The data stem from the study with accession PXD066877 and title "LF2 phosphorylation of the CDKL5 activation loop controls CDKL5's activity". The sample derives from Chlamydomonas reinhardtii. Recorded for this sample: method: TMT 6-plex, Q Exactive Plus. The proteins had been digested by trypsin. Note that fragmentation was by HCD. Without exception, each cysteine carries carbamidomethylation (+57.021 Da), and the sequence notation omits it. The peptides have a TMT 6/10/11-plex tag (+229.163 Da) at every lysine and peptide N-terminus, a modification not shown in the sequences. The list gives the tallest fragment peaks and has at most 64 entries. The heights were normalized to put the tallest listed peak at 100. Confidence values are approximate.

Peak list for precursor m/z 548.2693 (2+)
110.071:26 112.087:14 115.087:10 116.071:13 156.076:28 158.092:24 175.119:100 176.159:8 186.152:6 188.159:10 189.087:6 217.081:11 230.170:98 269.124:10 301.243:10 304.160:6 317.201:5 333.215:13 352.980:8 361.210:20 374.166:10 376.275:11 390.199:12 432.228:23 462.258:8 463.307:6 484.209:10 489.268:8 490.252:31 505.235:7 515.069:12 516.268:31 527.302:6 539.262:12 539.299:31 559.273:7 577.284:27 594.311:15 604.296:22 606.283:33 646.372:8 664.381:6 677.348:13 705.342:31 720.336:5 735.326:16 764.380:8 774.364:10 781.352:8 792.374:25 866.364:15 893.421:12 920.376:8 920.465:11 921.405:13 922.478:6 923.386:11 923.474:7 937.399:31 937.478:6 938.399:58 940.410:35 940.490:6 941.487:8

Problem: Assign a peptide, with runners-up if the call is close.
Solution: MESQSER - 0.99

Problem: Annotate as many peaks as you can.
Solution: {"y(1)": 175.119, "y(2)": 304.160, "y(5)": 606.283, "y(6)": 735.326, "b(1)": 361.210, "b(2)": 490.252, "b(3)": 577.284, "b(4)": 705.342, "b(5)": 792.374, "y(1)-NH3": 158.092, "y(3)-NH3": 374.166, "b(3)-H2O": 559.273, "b(5)-H2O": 774.364, "a(1)": 333.215, "a(2)": 462.258, "a(4)": 677.348, "a(5)": 764.380, "p-H2O(2+)": 539.262, "Imm-R-NH3": 112.087, "tag ion": 230.170}

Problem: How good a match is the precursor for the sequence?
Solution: By calculation the m/z is 548.2687, which means an error of +1.0 ppm.

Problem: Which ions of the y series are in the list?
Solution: y1, y2, y5 and y6.

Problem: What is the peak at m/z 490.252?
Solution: The signal at m/z 490.252 is annotated b(2): the first 2 residues (ME), charge 1+.

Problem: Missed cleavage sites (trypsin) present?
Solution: It has none.